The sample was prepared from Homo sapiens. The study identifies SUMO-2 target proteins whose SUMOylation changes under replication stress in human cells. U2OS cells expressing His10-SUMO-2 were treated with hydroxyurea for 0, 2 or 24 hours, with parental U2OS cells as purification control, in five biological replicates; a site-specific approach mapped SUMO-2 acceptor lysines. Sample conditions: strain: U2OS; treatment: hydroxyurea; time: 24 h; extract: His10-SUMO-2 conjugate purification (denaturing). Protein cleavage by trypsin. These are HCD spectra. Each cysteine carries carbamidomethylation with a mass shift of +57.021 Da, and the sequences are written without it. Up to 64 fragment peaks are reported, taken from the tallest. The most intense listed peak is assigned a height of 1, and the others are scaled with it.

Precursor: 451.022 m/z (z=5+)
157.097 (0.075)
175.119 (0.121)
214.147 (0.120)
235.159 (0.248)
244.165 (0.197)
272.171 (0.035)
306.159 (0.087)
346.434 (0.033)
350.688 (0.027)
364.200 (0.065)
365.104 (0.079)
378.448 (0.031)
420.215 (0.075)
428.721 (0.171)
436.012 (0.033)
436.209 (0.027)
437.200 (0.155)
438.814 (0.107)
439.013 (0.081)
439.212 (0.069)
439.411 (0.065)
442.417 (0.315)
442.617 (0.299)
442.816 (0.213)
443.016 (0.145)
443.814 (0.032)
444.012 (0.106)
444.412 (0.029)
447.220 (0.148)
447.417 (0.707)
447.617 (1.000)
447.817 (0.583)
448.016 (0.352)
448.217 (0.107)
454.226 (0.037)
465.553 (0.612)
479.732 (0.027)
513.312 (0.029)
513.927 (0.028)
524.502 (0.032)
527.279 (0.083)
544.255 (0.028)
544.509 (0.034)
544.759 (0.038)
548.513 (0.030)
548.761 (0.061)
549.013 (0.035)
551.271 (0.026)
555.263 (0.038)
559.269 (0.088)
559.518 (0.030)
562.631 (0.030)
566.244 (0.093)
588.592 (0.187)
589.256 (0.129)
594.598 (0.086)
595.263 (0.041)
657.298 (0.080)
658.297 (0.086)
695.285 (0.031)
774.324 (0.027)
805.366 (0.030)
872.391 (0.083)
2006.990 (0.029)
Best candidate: RRREEEMRRQQEEMMR selected as M+1 (high)
Modified residues: none
Intensity explained: 55%
Backbone bonds with an ion: 8 of 15
Precursor neutral mass: 2250.074 Da (M+1 peak)
Order not shown by the fragments: M7-Q11
Peak identities: 175.119 is y1, 235.159 is b3++, 306.159 is y2, 364.200 is b5++, 428.721 is b6++, 437.200 is y3, 447.220 is prec-H2O^5, 447.417 is prec-NH3^5, 447.617 is prec-NH3^5 M+1, 447.817 is prec-NH3^5 M+2, 448.016 is prec-NH3^5 M+3, 465.553 is y10+++, 566.244 is y4, 594.598 is y13+++, 695.285 is y5